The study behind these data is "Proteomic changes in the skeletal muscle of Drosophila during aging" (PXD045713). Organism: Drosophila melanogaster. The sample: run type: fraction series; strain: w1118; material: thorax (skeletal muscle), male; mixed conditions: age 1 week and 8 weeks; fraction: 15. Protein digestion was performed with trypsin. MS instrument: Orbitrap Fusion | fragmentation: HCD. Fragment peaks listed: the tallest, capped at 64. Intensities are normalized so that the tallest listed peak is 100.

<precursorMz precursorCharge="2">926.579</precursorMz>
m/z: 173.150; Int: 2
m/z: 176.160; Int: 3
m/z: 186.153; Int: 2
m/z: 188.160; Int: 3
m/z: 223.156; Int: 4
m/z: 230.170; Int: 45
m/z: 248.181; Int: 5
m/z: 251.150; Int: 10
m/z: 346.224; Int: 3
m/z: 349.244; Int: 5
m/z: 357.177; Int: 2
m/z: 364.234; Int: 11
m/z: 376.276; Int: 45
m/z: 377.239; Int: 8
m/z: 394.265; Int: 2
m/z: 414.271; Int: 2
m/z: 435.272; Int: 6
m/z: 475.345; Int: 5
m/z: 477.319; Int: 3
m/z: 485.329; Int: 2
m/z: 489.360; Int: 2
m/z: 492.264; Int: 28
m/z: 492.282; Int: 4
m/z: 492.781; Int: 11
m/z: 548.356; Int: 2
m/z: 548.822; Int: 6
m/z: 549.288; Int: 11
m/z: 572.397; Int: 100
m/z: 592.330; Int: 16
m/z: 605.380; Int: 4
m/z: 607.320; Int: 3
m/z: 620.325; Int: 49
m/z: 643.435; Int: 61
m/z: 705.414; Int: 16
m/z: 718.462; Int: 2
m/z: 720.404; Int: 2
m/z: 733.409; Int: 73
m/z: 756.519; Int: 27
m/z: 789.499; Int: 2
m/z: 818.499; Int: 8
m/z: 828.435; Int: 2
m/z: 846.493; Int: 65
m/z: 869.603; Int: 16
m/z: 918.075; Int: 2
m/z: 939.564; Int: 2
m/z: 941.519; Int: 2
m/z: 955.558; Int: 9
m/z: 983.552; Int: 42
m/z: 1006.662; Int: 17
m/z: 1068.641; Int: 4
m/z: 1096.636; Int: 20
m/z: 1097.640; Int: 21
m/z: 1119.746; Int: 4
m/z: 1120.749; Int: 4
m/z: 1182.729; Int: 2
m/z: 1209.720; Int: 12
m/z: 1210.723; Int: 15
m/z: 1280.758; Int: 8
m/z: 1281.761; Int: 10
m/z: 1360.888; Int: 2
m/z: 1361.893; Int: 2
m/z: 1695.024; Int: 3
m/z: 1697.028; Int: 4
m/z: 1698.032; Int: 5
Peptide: [TMT6plex]-FDGALIHLIAPVK[TMT6plex]
ID confidence: 99%
Modifications: a TMT 6/10/11-plex tag on the N-terminus and a TMT 6/10/11-plex tag on K13
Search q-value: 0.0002
Residues the ladder does not order: none
Peaks accounted for: {"y1": 376.276, "y2": 475.345, "y3": 572.397, "y4": 643.435, "y5": 756.519, "y6": 869.603, "y7": 1006.662, "y8": 1119.746, "y11": 1360.888, "b1": 377.239, "b2": 492.264, "b3": 549.288, "b4": 620.325, "b5": 733.409, "b6": 846.493, "b7": 983.552, "b7++": 492.282, "b8": 1096.636, "b8++": 548.822, "b9": 1209.720, "b10": 1280.758, "a1": 349.244, "a4": 592.330, "a5": 705.414, "a6": 818.499, "a7": 955.558, "a8": 1068.641, "int. IH-CO": 223.156, "int. IH": 251.150, "int. DGAL": 357.177, "int. LIH": 364.234, "int. ALIH": 435.272, "int. LIHL": 477.319, "tag ion": 230.170, "b8 isotope": 1097.640, "y8 isotope": 1120.749, "b9 isotope": 1210.723, "b10 isotope": 1281.761, "y11 isotope": 1361.893}